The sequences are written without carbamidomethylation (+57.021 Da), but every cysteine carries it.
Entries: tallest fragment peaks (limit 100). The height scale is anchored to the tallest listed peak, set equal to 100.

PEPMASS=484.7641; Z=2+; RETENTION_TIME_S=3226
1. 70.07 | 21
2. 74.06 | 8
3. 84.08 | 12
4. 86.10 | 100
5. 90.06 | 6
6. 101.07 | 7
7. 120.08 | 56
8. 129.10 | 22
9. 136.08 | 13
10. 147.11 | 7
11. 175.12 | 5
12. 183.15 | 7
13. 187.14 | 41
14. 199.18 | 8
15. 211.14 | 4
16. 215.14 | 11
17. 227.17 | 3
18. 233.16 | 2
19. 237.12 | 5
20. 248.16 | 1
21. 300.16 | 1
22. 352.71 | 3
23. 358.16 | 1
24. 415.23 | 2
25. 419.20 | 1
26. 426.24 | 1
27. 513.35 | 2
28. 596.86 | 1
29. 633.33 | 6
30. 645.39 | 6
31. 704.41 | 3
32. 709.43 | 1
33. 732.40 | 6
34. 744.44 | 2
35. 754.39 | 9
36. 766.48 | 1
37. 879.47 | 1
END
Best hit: TLFRDVFA (long shot)
Measured neutral mass: 967.514 Da
Marked peaks: 74.06 -> a1, 86.10 -> immonium L/I, 90.06 -> y1, 120.08 -> immonium F, 187.14 -> a2, 215.14 -> b2, 237.12 -> y2, 419.20 -> internal-FRD, 633.33 -> b5, 704.41 -> a6, 732.40 -> b6, 754.39 -> y6, 879.47 -> b7

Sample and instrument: The protease here was trypsin. Data acquired on Q Exactive HF.